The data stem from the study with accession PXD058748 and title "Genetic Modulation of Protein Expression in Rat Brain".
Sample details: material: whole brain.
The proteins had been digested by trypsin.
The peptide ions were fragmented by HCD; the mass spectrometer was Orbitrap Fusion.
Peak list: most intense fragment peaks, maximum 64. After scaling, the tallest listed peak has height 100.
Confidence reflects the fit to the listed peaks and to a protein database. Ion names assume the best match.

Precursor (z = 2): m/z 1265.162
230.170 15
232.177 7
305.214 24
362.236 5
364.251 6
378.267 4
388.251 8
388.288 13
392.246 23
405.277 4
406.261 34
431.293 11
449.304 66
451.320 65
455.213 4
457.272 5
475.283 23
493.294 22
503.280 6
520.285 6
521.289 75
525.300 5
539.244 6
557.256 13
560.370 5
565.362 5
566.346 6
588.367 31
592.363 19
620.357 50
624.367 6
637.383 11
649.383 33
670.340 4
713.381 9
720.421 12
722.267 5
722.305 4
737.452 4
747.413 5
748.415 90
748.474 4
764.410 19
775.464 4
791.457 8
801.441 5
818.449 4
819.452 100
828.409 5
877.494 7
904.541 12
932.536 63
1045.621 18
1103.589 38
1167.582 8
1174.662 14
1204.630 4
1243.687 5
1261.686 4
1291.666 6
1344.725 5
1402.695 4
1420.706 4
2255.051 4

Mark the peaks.
b5 819.452, b4 748.415, b2 521.289, y1 451.320, b6 932.536, b3 620.357, y7-CH4SO 1103.589, y3-CH4SO 649.383, cleaved tag 305.214, b1 392.246, a2 493.294, a3 592.363, y4-CH4SO 764.410, b7 1045.621, b8 1174.662, a4 720.421, a6 904.541, y3 713.381, a5 791.457, y7 1167.582, y5-CH4SO 877.494, a1 364.251, b2-H2O 503.280, y2 566.346, y9-CH4SO 1291.666, b5-H2O 801.441, b10-H2O 1344.725, b9-H2O 1243.687, y4 828.409, y8-CH4SO 1204.630, internal PELD 455.213, b9 1261.686, y10-CH4SO 1420.706

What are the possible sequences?
(tmtpro)-SEVQAIIESTPELDM(ox)DK(tmtpro)
Assignment confidence: very high, 99%